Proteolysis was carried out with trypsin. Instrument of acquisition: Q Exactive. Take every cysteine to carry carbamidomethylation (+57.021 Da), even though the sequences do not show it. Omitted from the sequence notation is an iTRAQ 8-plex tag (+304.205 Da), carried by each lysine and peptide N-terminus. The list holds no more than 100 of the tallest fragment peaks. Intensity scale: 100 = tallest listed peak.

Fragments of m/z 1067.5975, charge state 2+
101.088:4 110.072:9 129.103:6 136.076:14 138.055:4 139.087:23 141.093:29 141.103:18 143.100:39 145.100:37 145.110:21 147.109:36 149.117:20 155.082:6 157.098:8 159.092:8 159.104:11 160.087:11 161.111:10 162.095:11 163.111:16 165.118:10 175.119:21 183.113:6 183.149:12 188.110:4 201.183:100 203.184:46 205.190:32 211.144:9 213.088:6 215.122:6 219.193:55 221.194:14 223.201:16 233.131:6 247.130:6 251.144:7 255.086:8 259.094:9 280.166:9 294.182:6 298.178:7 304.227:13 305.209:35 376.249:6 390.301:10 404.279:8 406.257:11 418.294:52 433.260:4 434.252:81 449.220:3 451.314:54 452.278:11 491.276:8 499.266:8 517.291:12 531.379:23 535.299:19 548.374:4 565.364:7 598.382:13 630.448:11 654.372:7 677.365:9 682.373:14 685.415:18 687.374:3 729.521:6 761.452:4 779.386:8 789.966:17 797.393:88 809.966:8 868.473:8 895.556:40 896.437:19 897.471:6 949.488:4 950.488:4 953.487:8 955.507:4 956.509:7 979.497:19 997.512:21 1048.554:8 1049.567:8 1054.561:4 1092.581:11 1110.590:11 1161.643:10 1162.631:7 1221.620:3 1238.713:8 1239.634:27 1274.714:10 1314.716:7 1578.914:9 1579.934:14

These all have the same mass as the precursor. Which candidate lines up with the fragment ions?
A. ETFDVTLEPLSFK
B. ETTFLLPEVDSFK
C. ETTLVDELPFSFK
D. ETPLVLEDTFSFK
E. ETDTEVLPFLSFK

Choice A (ETFDVTLEPLSFK). Matched b and y ions: 12 for A, 6 for B, 6 for C, 6 for D and 7 for E.

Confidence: very strong
Peak identities: tag ion at 305.209; a1 at 406.257; b1 at 434.252; y1 at 451.314; b2-H2O at 517.291; b2 at 535.299; y2 at 598.382; a3 at 654.372; b3 at 682.373; y3 at 685.415; b4-H2O at 779.386; b4 at 797.393; y5 at 895.556; b6-H2O at 979.497; b6 at 997.512; b7-H2O at 1092.581; b7 at 1110.590; b8-H2O at 1221.620; y8 at 1238.713; b8 at 1239.634